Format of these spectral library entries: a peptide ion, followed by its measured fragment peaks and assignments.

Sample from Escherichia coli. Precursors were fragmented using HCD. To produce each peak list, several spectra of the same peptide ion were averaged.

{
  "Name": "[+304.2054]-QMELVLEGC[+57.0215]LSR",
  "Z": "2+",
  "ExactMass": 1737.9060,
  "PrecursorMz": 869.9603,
  "peaks": [[101.072, 2014, "Q immonium"], [102.056, 1887, "E immonium"], [104.054, 1463, "M immonium"], [110.072, 6239], [136.076, 4258], [139.087, 2355], [141.094, 1413], [141.103, 2273], [143.101, 4228], [145.101, 4159], [145.111, 2449], [147.109, 3906], [149.117, 2025], [157.098, 1572], [158.094, 1386, "y1-NH3"], [159.093, 1661], [159.105, 1412], [160.089, 1496], [161.112, 2619], [162.095, 1817], [163.099, 3617], [163.112, 2381], [165.119, 1999], [166.103, 5339], [169.134, 1663], [175.120, 6835, "y1"], [201.184, 9999], [203.123, 1379], [203.185, 3125], [205.122, 1884], [205.191, 3212], [207.130, 1642], [219.195, 7627], [221.195, 2105], [223.202, 2317], [227.104, 1353], [259.095, 4728], [261.102, 1953], [288.205, 1517], [305.211, 4716, "cleaved tag"], [323.221, 3921], [376.250, 1352], [405.273, 1676, "a1"], [433.270, 7711, "b1"], [451.319, 3787], [548.372, 1730], [564.311, 1843, "b2"], [592.292, 4582, "y5"], [693.359, 2966, "b3"], [721.337, 1312, "y6"], [806.447, 2452, "b4"], [834.414, 2555, "y7"], [861.449, 1487, "precursor-NH3++"], [905.508, 1756, "b5"], [933.492, 2132, "y8"], [1046.573, 3212, "y9"], [1175.619, 2521, "y10"], [1306.659, 5324, "y11"], [1316.641, 1540], [1416.680, 1295], [1417.690, 2512], [1434.720, 7401], [1435.718, 7574], [1597.812, 1295]]
}
Confidence: 0.99

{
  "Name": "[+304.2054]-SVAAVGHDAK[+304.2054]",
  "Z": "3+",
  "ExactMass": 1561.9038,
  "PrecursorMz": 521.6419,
  "peaks": [[110.072, 9999, "H immonium"], [122.072, 291], [129.103, 244, "internal VG-CO"], [139.088, 469], [141.094, 406], [141.104, 356], [143.102, 724], [143.111, 189], [145.102, 850], [145.111, 472], [147.109, 744], [149.118, 435], [150.067, 218], [153.110, 199], [157.098, 415, "internal VG"], [159.105, 271], [161.112, 475], [163.099, 243], [163.112, 752], [165.119, 429], [166.103, 392], [167.094, 1468, "internal GH-CO"], [178.062, 451], [181.110, 235], [187.109, 212], [188.112, 285], [195.089, 1462, "internal GH"], [201.184, 2807], [203.185, 829], [205.192, 862], [219.195, 2019], [221.196, 571], [223.202, 617], [253.095, 1058, "internal HD"], [258.146, 243], [281.679, 401], [292.106, 225], [304.172, 195], [305.212, 666, "cleaved tag"], [310.117, 790, "internal GHD"], [317.198, 192], [323.223, 312], [374.234, 820], [387.726, 1037, "y4++"], [392.245, 1697, "b1"], [398.718, 342], [416.237, 448, "y5++"], [449.776, 198], [451.319, 1385, "y1"], [463.320, 439, "a2"], [473.304, 504, "b2-H2O"], [491.314, 1661, "b2"], [534.358, 337, "a3"], [562.352, 3364, "b3"], [605.394, 438, "a4"], [613.280, 208], [629.860, 237], [633.390, 3276, "b4"], [637.385, 1808, "y3"], [704.464, 197, "a5"], [732.459, 856, "b5"], [774.445, 254, "y4"], [789.480, 1351, "b6"], [831.467, 558, "y5"]]
}
Confidence: 0.99

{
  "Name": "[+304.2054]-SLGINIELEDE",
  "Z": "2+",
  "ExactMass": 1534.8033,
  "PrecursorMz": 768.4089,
  "peaks": [[101.072, 3095], [102.056, 7153, "E immonium"], [104.054, 2392], [110.072, 8442], [130.051, 2049, "y1-H2O"], [130.066, 2944], [136.077, 6303], [139.088, 2771], [141.094, 1744], [141.104, 3044], [143.101, 3259], [145.101, 3457], [145.111, 1748], [147.110, 3418], [148.062, 4111, "y1"], [155.082, 2710], [159.093, 7211], [161.112, 2099], [162.095, 1821], [163.099, 3271], [163.112, 1831], [166.103, 5117], [175.121, 3266], [186.089, 1695], [197.130, 2937], [201.185, 8051], [203.186, 2607], [205.192, 2409], [215.141, 3798], [217.084, 1722], [219.195, 8095], [221.196, 3122], [223.202, 2854], [227.068, 2129], [243.136, 5278], [245.079, 4040, "y2-H2O"], [255.088, 3144], [257.096, 2705], [259.095, 9799], [261.103, 3137], [263.089, 5512, "y2"], [305.212, 3950, "cleaved tag"], [323.223, 5771], [374.122, 2481, "y3-H2O"], [392.244, 2275, "b1"], [440.281, 2174], [451.320, 9999], [451.786, 3410], [522.360, 1721], [562.357, 3603, "b3"], [564.403, 3051], [621.349, 1794], [635.440, 2175], [675.441, 5009, "b4"], [786.395, 1820], [789.483, 9599, "b5"], [806.908, 2141], [863.437, 1864], [898.958, 1784], [899.461, 2707], [902.573, 3696, "b6"], [933.489, 1881], [997.518, 1907], [1031.610, 7060, "b7"]]
}
Confidence: 0.99

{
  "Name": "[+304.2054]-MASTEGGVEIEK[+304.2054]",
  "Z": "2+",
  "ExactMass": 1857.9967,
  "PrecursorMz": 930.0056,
  "peaks": [[102.056, 686, "E immonium"], [139.088, 2258], [141.094, 2073], [141.104, 1235], [143.101, 2588], [143.110, 1102], [145.101, 2296], [145.111, 2180], [147.110, 2674], [149.117, 2491], [157.098, 1106, "internal GV"], [159.105, 709], [161.112, 847], [163.112, 1107], [166.103, 646], [188.111, 618], [201.184, 8181], [203.185, 3441], [205.192, 3744], [219.195, 5730], [221.195, 1953], [223.202, 2563], [304.230, 641], [305.211, 3321, "cleaved tag"], [343.163, 510, "internal EGGV"], [344.167, 837], [362.177, 546], [408.257, 1619, "a1"], [436.253, 9999, "b1"], [451.318, 5557, "y1"], [479.296, 928, "a2"], [507.291, 4322, "b2"], [562.349, 562, "y2-H2O"], [576.314, 837, "b3-H2O"], [580.362, 2436, "y2"], [594.323, 2002, "b3"], [677.363, 711, "b4-H2O"], [693.445, 1852, "y3"], [695.374, 942, "b4"], [806.404, 528, "b5-H2O"], [822.490, 1258, "y4"], [824.414, 2243, "b5"], [881.438, 1025, "b6"], [921.000, 805, "precursor-H2O++"], [921.526, 730], [938.459, 2799, "b7"], [978.583, 499, "y6"], [1009.538, 589, "a8"], [1035.601, 1654, "y7"], [1037.524, 2202, "b8"], [1164.650, 625, "y8"], [1166.572, 3408, "b9"], [1265.690, 672, "y9"], [1279.657, 1272, "b10"], [1352.727, 1389, "y10"], [1408.696, 1318, "b11"], [1423.764, 1821, "y11"], [1425.739, 543], [1536.785, 758], [1554.810, 5939], [1640.825, 1231], [1698.901, 502], [1714.910, 638], [1716.908, 771]]
}
Confidence: 0.99

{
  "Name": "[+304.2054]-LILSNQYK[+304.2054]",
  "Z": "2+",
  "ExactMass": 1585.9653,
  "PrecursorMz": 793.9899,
  "peaks": [[101.072, 513, "Q immonium"], [110.072, 633], [136.077, 973, "Y immonium"], [139.088, 1716], [141.094, 1125], [141.104, 1293], [143.101, 2519], [143.110, 566], [145.101, 2313], [145.111, 1745], [147.109, 2243], [149.117, 1612], [157.098, 559], [159.105, 575], [160.089, 307], [161.112, 1271], [162.096, 317], [163.099, 910], [163.112, 1075], [165.119, 807], [166.103, 1365], [175.120, 513], [184.135, 637], [187.091, 318], [188.111, 602], [201.185, 6279], [202.089, 533], [203.185, 1854], [205.192, 2267], [219.195, 4292], [221.196, 1130], [223.202, 1390], [233.133, 356], [243.110, 305], [304.229, 929], [305.211, 3044, "cleaved tag"], [323.223, 416], [390.302, 1415, "a1"], [417.295, 495], [418.297, 9999, "b1"], [451.319, 3069, "y1"], [503.387, 807, "a2"], [523.321, 362], [531.382, 4379, "b2"], [594.359, 468], [614.384, 1404, "y2"], [644.467, 2066, "b3"], [713.490, 372, "b4-H2O"], [722.418, 794], [731.501, 643, "b4"], [742.446, 345, "y3"], [752.402, 325], [785.485, 374, "precursor-NH3++"], [845.545, 655, "b5"], [856.484, 568, "y4"], [943.518, 1463, "y5"], [973.605, 892, "b6"], [1056.604, 1560, "y6"], [1136.665, 489, "b7"], [1169.690, 1457, "y7"], [1265.753, 394], [1282.777, 3100], [1368.791, 537], [1444.869, 391]]
}
Confidence: 0.99

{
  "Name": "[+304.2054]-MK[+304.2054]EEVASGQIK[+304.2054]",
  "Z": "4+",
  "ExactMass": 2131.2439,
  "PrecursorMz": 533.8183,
  "peaks": [[101.072, 1616, "Q immonium"], [102.056, 1535, "E immonium"], [104.054, 795, "M immonium"], [110.072, 1184], [129.067, 940], [129.103, 674], [130.087, 560], [139.088, 943], [141.067, 395, "internal AS-H2O"], [141.094, 616], [141.104, 884], [143.101, 1255], [143.111, 536], [145.062, 1689, "internal SG"], [145.102, 1535], [145.111, 912], [147.109, 1143], [149.118, 1100], [153.110, 1394], [159.078, 494, "internal AS"], [162.088, 597], [163.112, 598], [165.119, 388], [175.120, 452], [186.089, 1199, "internal GQ"], [197.130, 1166], [201.185, 4912], [203.185, 1326], [205.192, 1527], [215.123, 642], [219.195, 4006], [221.196, 909], [223.203, 1382], [233.133, 627], [254.152, 470], [259.095, 711, "internal EE"], [273.122, 589, "internal SGQ"], [282.706, 399, "y2++"], [305.212, 2063, "cleaved tag"], [388.289, 406], [434.781, 2566, "b2++"], [436.254, 1719, "b1"], [450.317, 581], [451.319, 9999, "y1"], [485.305, 650], [499.303, 3288, "b3++"], [549.828, 1976], [563.326, 943], [563.825, 9647, "b4++"], [564.406, 2502, "y2"], [565.341, 426], [599.364, 1290], [612.863, 509], [613.360, 3442, "b5++"], [648.878, 2259, "b6++"], [675.453, 394], [683.390, 657, "b7-H2O++"], [692.388, 712, "b7++"], [720.907, 729, "b8++"], [729.420, 1114], [770.935, 399], [771.441, 456], [784.937, 832, "b9++"], [822.435, 649]]
}
Confidence: 0.99